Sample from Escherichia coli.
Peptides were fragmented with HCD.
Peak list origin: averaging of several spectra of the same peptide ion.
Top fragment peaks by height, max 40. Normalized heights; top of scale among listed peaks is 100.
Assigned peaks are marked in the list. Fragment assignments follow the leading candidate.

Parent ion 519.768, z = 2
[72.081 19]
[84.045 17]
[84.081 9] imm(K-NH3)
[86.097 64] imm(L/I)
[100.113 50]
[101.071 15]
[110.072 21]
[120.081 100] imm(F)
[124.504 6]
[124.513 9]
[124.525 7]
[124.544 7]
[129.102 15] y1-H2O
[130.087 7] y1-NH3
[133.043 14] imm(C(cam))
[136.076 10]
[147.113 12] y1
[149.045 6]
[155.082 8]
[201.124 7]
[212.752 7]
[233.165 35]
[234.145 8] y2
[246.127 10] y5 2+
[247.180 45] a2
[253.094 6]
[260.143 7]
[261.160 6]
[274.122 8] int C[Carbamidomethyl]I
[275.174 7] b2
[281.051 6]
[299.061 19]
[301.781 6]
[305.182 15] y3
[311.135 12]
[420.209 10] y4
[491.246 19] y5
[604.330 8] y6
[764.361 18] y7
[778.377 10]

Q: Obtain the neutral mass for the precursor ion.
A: The expression (m/z − 1.00728) × 2 evaluates to 1037.521 Da.

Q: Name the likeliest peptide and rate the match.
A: FI[Methyl]C[Carbamidomethyl]IADASK
Match probability: 99%